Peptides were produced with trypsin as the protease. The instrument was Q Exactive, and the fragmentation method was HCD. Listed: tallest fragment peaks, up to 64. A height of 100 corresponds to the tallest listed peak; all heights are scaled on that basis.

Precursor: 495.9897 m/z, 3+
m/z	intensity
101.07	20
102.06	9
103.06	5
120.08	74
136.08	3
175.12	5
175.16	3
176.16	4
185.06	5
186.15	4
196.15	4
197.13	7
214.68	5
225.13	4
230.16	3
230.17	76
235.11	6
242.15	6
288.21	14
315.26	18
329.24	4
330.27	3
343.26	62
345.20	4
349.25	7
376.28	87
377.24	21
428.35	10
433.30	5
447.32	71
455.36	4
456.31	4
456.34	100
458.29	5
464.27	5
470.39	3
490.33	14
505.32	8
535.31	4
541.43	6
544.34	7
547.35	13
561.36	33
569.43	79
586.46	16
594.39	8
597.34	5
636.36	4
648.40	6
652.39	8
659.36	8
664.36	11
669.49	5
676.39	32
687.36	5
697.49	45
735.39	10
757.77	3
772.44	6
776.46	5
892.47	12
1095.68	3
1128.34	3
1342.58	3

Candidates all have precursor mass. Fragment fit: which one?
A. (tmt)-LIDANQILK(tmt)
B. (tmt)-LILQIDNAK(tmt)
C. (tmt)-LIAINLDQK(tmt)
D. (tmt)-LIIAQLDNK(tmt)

B fits best.

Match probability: 99%
Interpreted peaks:
101.07 → imm Q
230.17 → whole tag
242.15 → internal LQ
315.26 → a1
343.26 → b1
376.28 → y1
428.35 → a2
447.32 → y2
456.34 → b2
541.43 → a3
544.34 → y3-NH3
561.36 → y3
569.43 → b3
659.36 → y4-NH3
669.49 → a4
676.39 → y4
697.49 → b4
772.44 → y5-NH3